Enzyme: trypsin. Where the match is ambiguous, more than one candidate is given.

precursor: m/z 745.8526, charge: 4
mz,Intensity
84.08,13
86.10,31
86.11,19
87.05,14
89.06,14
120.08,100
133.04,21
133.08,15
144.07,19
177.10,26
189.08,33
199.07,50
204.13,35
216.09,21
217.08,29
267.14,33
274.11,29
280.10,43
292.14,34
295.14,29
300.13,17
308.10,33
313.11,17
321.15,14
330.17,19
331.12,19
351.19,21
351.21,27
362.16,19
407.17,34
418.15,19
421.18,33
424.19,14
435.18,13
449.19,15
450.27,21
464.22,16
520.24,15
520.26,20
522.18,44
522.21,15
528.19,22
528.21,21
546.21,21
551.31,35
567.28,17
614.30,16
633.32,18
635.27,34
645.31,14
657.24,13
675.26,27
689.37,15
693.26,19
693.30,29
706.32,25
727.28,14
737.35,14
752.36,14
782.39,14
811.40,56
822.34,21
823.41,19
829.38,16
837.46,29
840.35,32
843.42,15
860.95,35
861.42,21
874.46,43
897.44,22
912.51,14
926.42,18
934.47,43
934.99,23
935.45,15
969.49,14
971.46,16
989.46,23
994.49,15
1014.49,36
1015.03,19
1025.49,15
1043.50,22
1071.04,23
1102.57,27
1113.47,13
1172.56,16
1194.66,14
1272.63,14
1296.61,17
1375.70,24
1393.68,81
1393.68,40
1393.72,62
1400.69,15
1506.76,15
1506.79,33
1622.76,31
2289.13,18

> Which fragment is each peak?
y2 +GK	204.13
y3 +F	351.21
y4 +V	450.27
y5 +T	551.31
y8 +GEH	874.46
y9 +D	989.46
y10 +L	1102.57
y11 +H[+57.0215]	1296.61
y12 +P	1393.68
y13 +L	1506.76
y14++ +D	811.40
y15++ +V	860.95
y16++ +F	934.47
y17++ +C[+57.0215]	1014.49
y18++ +L	1071.04
b2 +DT	217.08
b3 +G	274.11
b4 +G	331.12
b5 +S	418.15
b6 +Q	546.21
b7 +F	693.30
b8 +F	840.35
b10 +LC[+57.0215]	1113.47
b24+++	926.42
y9-H2O	971.46
y12-H2O	1375.70
b2-H2O	199.07
b4-H2O	313.11
b6-H2O	528.21
b7-H2O	675.26
b8-H2O	822.34
b9-H2O	935.45
TGG internal	216.09
C[+57.0215]FV internal	407.17
FLC[+57.0215] internal	421.18
DLPH[+57.0215] internal	520.24
LC[+57.0215]FV internal	520.26
PH[+57.0215]LDGE internal	706.32
Imm-K-NH3	84.08
Imm-L/I	86.10

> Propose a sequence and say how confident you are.
DTGGSQFFLC[+57.0215]FVDLPH[+57.0215]LDGEHTVFGK - 0.85

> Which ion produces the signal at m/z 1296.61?
The identity of the m/z 1296.61 peak is y11: the last 11 residues (HLDGEHTVFGK), charge 1+.

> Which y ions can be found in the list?
y2, y3, y4, y5, y8, y9, y10, y11, y12, y13, y14, y15, y16, y17 and y18.